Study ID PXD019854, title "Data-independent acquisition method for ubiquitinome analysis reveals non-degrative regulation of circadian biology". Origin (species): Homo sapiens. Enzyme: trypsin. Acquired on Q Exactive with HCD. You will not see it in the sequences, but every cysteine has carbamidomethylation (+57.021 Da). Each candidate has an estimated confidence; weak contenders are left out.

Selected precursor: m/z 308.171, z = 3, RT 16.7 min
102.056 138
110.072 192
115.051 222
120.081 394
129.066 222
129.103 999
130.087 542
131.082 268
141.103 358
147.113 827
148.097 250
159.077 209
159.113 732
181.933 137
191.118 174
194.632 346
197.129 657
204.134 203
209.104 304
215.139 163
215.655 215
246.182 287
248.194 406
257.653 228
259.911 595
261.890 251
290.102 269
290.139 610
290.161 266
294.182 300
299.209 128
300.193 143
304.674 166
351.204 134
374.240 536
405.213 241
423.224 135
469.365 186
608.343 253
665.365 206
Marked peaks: 129.103 is y1-H2O; 147.113 is y1; 130.087 is y1-NH3; 120.081 is imm F; 131.082 is y2^2; 608.343 is y5; 405.213 is internal GLSF; 665.365 is y6; 304.674 is y5^2; 102.056 is imm E
Candidates, best first:
- KEGLSFNK: 0.50
- KEFKENK: 0.20
More than one peptide fits the precursor and some of the fragments.
Precursor neutral mass: 921.491 Da